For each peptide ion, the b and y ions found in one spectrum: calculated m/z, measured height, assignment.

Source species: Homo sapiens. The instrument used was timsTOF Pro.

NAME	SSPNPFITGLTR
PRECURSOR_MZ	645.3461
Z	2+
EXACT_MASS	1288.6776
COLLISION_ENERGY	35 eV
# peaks
904.525/100 y8
547.320/72 y5
1018.568/68 y9
660.404/67 y6
807.472/52 y7
483.220/45 b5

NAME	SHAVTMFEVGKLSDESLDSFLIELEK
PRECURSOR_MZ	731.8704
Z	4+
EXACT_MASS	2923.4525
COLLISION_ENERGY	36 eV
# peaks
518.282/100 y4
627.292/58 b6
631.366/56 y5
530.250/53 b10 2+
816.390/52 b15 2+
387.684/49 b7 2+
903.403/49 b8
859.906/46 b16 2+
1091.012/46 b20 2+
389.239/42 y3
774.360/35 b7
978.551/35 y8
395.204/30 b4
744.450/21 y6
891.519/21 y7
1002.471/19 b9
769.385/11 y13 2+
973.962/5 b18 2+
1093.578/5 y9

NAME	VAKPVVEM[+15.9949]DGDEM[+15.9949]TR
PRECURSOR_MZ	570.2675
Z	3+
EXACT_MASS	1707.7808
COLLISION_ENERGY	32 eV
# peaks
723.440/100 b7
769.845/84 y13 2+
552.245/77 y4
705.797/69 y12 2+
667.272/60 y5
724.293/55 y6
594.397/51 b6
839.320/37 y7

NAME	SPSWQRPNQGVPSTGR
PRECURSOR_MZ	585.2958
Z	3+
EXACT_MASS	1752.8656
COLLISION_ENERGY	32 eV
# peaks
569.773/100 b10 2+
785.398/94 y14 2+
506.762/90 y10 2+
741.882/69 y13 2+
584.813/68 y11 2+
648.842/66 y12 2+
833.924/56 y15 2+
790.384/54 b15 2+
517.273/53 y5
673.363/47 y7
420.220/38 y4
1012.517/36 y10
801.421/32 y8
742.363/31 b6
616.341/23 y6
1138.539/22 b10
839.416/19 b7

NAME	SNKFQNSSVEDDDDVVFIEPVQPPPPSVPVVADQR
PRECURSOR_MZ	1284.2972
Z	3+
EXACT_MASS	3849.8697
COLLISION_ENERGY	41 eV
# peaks
303.178/100 y2
679.875/88 y13 2+
841.965/69 y16 2+
784.431/58 y7
743.904/43 y14 2+
1358.743/24 y13

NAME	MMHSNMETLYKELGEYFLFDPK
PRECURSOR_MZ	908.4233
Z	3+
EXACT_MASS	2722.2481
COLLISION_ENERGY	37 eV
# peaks
824.917/100 y13 2+
1115.541/88 y9
804.865/78 b13 2+
748.323/71 b12 2+
244.166/67 y2
400.147/65 b3
962.353/59 b8
1240.552/57 b20 2+
743.385/55 y12 2+
833.375/53 b14 2+
766.413/49 y6
732.263/45 b6
881.459/41 y14 2+
1238.500/36 b10
979.428/31 b16 2+
487.179/24 b4
1231.091/24 y20 2+

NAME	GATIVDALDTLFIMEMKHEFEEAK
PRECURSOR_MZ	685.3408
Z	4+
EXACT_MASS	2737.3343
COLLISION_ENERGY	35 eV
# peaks
347.193/100 y3
623.304/94 y5
704.815/92 y11 2+
999.471/90 y16 2+
761.357/68 y12 2+
834.892/68 y13 2+
312.155/55 y5 2+
1091.532/53 y18 2+
957.489/47 b10
752.346/41 y6
889.405/41 y7
891.434/22 y14 2+
1408.624/17 y11
1277.583/16 y10
941.958/8 y15 2+

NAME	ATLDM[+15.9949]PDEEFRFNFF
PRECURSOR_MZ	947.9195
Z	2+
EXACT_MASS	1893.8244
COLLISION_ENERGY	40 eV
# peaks
1135.521/100 y8
730.367/78 y5
1609.663/51 y12
548.238/48 b5
574.266/48 y4
286.176/45 b3
1347.600/37 y10
889.361/21 b8
1165.472/8 b10

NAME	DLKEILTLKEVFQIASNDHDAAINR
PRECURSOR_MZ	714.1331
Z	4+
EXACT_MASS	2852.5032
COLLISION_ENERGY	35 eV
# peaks
527.829/100 b9 2+
648.818/92 y12 2+
289.162/92 y2
641.884/89 b11 2+
592.276/83 y11 2+
964.485/79 y17 2+
473.283/75 y4
712.424/74 b6
556.758/69 y10 2+
1296.629/68 y12
486.256/67 b4
456.220/63 y8 2+
786.382/62 y14 2+
900.437/54 y16 2+
1112.508/53 y10
659.347/52 y6
1021.027/51 y18 2+
1183.545/47 y11
599.340/47 b5
592.350/46 b10 2+
544.320/45 y5
402.246/44 y3
813.472/43 b7
1183.693/42 b10
1025.476/41 y9
796.406/39 y7
911.433/39 y8
1282.762/35 b11
1098.089/8 b19 2+